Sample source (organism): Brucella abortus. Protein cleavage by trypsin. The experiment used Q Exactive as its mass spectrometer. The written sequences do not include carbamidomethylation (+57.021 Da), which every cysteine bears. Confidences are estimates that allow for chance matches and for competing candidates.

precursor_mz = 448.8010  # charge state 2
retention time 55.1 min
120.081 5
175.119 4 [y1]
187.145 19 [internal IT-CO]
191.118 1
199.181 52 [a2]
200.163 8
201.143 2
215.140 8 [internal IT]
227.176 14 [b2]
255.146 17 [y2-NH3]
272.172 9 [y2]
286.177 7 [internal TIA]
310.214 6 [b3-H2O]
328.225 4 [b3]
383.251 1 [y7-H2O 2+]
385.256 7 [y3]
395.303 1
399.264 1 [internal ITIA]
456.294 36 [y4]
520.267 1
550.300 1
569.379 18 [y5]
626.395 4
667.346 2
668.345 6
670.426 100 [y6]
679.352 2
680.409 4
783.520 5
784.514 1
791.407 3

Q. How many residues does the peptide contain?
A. The peptide has 8 residues.

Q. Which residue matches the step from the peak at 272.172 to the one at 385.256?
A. The gap equals 113.084 and corresponds to leucine or isoleucine (L/I), which has a residue mass of 113.084.

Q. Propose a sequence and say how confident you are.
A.
1. LITIALPR	confident

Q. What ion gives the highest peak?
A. m/z 670.426 = y6; the last 6 residues (TIALPR), charge 1+.

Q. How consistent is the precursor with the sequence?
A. Theory gives m/z 448.8000; the error is then +2.2 ppm.